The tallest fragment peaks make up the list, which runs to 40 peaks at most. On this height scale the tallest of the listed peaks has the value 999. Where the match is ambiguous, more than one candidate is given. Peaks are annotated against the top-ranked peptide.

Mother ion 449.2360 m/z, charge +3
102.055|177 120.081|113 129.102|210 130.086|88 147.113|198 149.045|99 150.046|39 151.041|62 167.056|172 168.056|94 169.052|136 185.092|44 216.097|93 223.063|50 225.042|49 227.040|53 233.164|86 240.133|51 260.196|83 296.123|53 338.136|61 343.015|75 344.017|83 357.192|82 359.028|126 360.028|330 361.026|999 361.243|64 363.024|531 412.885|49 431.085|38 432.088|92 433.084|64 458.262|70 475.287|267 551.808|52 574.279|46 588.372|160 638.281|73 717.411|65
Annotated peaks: 147.113 [y1], 260.196 [y2], 361.243 [y3], 475.287 [y4], 588.372 [y5], 717.411 [y6], 551.808 [y9^2], 129.102 [y1-18], 130.086 [y1-17], 458.262 [y4-17], 216.097 [a2], 102.055 [imm E]
Candidate peptides:
1) NEKEQELNTLK | 99%
Mods: none
Elemental formula: C56H96N16O22
Theoretical neutral mass: 1344.6885 Da
Matched intensity: 29%
Protein's organism: Mus musculus

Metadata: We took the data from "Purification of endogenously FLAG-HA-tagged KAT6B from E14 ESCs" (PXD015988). The biological source of the sample is Mus musculus. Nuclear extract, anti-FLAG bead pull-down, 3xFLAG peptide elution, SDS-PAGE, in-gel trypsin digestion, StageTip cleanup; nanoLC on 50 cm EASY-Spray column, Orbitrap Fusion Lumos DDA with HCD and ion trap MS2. Conditions of this sample: strain: E14 embryonic stem cells; material: nuclear extract; genotype: endogenous N-terminal FLAG-HA-tagged Kat6b; treatment: FLAG affinity purification, bait KAT6B; extract: anti-FLAG pull-down eluate, in-gel trypsin digest. Digestion was done with trypsin. Tandem mass spectra were obtained on Orbitrap Fusion Lumos by means of HCD fragmentation.